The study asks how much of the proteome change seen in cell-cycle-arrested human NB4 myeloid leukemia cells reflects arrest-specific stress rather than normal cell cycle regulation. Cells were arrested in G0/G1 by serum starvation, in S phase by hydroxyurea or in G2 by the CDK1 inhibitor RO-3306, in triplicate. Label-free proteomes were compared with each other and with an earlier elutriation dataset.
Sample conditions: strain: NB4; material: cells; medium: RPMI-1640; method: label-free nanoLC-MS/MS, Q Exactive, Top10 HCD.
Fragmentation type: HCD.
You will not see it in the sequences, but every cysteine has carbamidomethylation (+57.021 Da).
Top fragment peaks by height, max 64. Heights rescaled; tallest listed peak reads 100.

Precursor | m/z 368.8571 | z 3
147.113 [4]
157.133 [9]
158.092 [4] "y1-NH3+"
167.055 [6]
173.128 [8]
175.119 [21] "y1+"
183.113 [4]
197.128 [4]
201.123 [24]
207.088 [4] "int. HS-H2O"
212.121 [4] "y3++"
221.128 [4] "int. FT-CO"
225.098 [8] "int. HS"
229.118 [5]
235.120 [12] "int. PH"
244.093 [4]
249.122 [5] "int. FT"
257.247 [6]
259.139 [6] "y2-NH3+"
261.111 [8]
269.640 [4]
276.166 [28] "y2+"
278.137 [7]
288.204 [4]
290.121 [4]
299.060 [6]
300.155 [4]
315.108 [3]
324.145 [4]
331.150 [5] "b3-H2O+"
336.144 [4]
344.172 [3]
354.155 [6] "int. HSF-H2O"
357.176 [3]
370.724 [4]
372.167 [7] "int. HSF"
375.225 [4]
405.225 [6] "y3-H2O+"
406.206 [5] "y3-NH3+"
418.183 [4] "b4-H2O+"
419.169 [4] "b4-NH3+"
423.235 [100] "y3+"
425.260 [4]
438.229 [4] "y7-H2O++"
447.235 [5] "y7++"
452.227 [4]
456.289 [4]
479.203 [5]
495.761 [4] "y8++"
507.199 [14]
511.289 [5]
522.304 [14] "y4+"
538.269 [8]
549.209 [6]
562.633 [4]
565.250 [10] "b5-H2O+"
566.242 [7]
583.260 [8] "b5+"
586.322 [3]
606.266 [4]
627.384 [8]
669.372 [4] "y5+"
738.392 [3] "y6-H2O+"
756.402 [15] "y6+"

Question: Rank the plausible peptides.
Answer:
  NPHSFVFTR (prob. 99%)

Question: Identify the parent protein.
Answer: Suppressor of SWI4 1 homolog (PPAN, Q9NQ55), residues 28 to 36.